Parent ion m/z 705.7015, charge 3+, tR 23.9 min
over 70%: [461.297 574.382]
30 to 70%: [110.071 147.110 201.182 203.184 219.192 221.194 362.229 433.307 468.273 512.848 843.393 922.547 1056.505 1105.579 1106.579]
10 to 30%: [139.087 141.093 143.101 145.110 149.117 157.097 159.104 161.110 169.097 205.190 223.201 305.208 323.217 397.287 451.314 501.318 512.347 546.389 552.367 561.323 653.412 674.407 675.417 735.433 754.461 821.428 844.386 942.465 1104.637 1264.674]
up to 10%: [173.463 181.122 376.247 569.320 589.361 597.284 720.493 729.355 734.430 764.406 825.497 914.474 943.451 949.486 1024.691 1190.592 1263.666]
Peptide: [+304.2054]-YTC[+57.0215]NVNHPATTTK[+304.2054]
Confidence in the match: 99%
Mods: an iTRAQ 8-plex tag on the N-terminus, carbamidomethylation on C3 and an iTRAQ 8-plex tag on K13 | Calculated mass: 2114.1040 Da | Share of listed intensity explained: 25% | Bond coverage: 12 of 12 | Neutral mass: 2114.083 Da | Termini: one end was not made by the enzyme | Order taken from the database: none
Explained peaks:
  110.071 imm H
  433.307 y1-H2O
  451.314 y1
  468.273 b1
  552.367 y2
  569.320 b2
  597.284 b7++
  653.412 y3
  729.355 b3
  754.461 y4
  825.497 y5
  843.393 b4
  914.474 a5
  922.547 y6
  942.465 b5
  1056.505 b6

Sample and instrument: Source organism: Sus scrofa domesticus. Enzymatic digestion was performed using trypsin. The fragmentation method was HCD, and the measurements were made on Orbitrap Fusion.